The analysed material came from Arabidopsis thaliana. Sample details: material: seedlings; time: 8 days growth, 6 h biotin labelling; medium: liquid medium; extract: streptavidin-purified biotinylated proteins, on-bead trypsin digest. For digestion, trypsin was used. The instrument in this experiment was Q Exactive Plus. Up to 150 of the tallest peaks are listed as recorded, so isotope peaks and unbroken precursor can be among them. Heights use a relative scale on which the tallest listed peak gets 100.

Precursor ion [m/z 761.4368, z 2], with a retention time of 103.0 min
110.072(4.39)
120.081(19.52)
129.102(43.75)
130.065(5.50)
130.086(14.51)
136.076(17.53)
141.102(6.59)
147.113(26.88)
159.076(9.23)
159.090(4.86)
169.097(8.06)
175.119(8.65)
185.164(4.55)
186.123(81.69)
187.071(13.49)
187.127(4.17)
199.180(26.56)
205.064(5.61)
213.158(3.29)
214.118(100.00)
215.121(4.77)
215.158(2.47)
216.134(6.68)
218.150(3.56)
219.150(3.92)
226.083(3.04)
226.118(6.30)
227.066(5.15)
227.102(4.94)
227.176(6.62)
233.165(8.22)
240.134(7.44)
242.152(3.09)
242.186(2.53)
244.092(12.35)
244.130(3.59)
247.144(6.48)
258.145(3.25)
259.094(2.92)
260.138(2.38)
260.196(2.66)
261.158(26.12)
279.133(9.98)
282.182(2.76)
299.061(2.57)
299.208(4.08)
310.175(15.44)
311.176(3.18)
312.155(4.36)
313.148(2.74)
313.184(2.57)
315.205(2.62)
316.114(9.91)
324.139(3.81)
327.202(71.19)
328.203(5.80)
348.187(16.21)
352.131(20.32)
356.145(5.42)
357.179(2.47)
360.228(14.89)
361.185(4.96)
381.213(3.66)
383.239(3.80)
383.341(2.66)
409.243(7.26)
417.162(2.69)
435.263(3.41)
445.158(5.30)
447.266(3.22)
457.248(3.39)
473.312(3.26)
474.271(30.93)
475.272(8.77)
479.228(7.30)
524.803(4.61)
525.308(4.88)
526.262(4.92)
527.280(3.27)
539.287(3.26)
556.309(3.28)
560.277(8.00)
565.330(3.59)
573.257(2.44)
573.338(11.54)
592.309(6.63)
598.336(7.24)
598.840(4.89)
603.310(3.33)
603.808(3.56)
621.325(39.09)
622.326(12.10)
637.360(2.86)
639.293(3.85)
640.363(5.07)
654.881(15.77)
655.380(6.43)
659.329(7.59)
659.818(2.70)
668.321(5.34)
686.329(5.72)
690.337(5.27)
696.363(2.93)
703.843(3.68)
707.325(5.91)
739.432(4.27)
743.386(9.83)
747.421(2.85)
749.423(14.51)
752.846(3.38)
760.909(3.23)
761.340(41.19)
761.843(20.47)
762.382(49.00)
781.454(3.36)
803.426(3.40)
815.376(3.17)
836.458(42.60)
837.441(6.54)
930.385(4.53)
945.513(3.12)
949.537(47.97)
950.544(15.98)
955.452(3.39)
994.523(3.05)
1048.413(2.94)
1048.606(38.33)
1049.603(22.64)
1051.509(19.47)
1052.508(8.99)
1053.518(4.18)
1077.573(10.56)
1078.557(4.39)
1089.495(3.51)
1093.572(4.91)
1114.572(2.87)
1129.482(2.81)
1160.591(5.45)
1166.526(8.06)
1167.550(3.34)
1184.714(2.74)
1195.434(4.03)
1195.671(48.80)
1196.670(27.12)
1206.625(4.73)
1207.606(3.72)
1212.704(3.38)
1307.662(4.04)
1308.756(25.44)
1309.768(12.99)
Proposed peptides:
1) NVLFVISKPDVYK - high, 99%
Matched intensity: 60%
Cleavages seen: 10 of 12
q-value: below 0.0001
Observed mass: 1520.859 Da
Order not fixed by the main ion series: N1-V2, P9-D10
Peak assignments: F immonium (120.081), y(1)-H2O (129.102), y(1)-NH3 (130.086), Y immonium (136.076), y(1) (147.113), internal VL-CO (185.164), a(2) (186.123), a(2)+i (187.127), internal VL (213.158), b(2) (214.118), b(2)+i (215.121), internal SK (216.134), internal FV-CO (219.150), internal LF-CO (233.165), internal FV (247.144), internal LF (261.158), a(3) (299.208), y(2) (310.175), y(2)+i (311.176), internal PDV (312.155), b(3) (327.202), b(3)+i (328.203), internal VLF (360.228), y(3) (409.243), b(4)-NH3 (457.248), internal LFVI (473.312), b(4) (474.271), b(4)+i (475.272), y(9)²⁺ (524.803), y(9)²⁺+i (525.308), b(5)-NH3 (556.309), b(5) (573.338), y(10)²⁺ (598.336), y(10)²⁺+i (598.840), y(5)-H2O (603.310), y(5) (621.325), y(5)+i (622.326), y(11)²⁺ (654.881), y(11)²⁺+i (655.380), y(6) (749.423), y(7) (836.458), y(8) (949.537), y(8)+i (950.544), y(9) (1048.606), y(9)+i (1049.603), y(10) (1195.671), y(10)+i (1196.670), b(11) (1212.704), y(11) (1308.756), y(11)+i (1309.768)